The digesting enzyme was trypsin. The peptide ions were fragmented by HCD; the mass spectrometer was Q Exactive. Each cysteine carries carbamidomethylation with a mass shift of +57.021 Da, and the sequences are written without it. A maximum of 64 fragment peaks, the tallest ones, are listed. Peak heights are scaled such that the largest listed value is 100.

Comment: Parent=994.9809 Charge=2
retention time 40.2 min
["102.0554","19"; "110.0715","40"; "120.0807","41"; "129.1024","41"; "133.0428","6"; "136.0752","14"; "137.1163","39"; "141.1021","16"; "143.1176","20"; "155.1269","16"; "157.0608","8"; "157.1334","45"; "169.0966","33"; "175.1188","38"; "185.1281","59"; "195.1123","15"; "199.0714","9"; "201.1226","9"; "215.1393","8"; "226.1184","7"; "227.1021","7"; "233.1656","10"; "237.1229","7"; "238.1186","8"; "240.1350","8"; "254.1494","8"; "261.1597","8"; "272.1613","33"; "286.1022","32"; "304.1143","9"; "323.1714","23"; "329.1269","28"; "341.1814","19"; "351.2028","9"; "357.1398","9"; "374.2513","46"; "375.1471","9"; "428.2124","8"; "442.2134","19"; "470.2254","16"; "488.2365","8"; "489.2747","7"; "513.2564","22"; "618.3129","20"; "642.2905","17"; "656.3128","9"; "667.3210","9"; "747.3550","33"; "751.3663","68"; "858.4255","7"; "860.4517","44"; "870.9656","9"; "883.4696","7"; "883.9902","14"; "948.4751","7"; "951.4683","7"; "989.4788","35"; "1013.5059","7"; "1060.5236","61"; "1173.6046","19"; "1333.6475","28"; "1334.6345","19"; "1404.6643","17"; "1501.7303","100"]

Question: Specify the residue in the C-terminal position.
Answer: Arginine, i.e. R.

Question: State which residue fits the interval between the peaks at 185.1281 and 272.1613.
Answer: The match is serine (S): gap 87.0332, residue mass 87.0320.

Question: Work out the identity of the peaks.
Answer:
- y1 +R, 175.1188
- y3 +KA, 374.2513
- y4 +D, 489.2747
- y5 +E, 618.3129
- y6 +E, 747.3550
- y7 +I, 860.4517
- y8 +E, 989.4788
- y9 +A, 1060.5236
- y10 +L, 1173.6046
- y11 +C, 1333.6475
- y11^2, 667.3210
- y12 +A, 1404.6643
- y13 +P, 1501.7303
- y13^2, 751.3663
- b2 +AL, 185.1281
- b3 +S, 272.1613
- b5 +SE, 488.2365
- b7 +PA, 656.3128
- b3-H2O, 254.1494
- b4-H2O, 341.1814
- b5-H2O, 470.2254
- a2, 157.1334
- internal PA-CO, 141.1021
- internal PA, 169.0966
- internal LS, 201.1226
- internal EP, 227.1021
- internal SSE-H2O, 286.1022
- internal SSE, 304.1143
- internal PAC, 329.1269
- internal PACL, 442.2134
- internal PACLAE, 642.2905
- immonium E, 102.0554
- immonium C(cam), 133.0428

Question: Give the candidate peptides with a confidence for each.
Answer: ALSSEPACLAEIEEDKAR (prob. 99%)

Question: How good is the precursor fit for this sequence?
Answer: A theoretical m/z of 994.9833 puts the error at -2.4 ppm.

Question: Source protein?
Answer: DNA-dependent protein kinase catalytic subunit (PRKDC, P78527), residues 3340 to 3357.